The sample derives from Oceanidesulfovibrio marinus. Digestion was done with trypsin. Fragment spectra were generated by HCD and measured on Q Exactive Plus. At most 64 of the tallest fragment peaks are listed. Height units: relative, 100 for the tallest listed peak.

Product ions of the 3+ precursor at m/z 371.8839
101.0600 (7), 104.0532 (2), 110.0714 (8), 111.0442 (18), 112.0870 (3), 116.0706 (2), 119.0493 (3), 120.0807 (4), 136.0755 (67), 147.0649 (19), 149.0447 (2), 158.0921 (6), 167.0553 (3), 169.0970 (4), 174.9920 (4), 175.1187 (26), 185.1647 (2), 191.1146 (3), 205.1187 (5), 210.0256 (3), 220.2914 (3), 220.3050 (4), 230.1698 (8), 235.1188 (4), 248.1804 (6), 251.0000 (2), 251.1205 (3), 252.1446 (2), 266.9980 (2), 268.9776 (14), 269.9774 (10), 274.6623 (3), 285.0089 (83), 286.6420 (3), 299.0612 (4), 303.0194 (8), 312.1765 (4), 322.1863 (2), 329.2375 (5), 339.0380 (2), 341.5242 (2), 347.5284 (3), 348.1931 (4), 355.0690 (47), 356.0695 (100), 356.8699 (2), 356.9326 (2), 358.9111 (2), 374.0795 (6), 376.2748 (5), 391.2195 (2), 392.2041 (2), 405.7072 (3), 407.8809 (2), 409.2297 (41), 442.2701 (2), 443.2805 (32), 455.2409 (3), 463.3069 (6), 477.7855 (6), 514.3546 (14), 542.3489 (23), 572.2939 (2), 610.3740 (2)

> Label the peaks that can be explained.
imm(H) 110.07 | imm(R-NH3) 112.09 | imm(Y) 136.08 | y1-NH3 158.09 | y1 175.12 | y3 2+ 205.12 | cleaved tag 230.17 | y2 312.18 | b1 329.24 | y3-H2O 391.22 | y3-NH3 392.20 | y3 409.23 | b2 443.28 | a3 514.35 | b3 542.35 | y4 572.29

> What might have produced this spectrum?
[+229.1629]-VNVYPHR - 0.99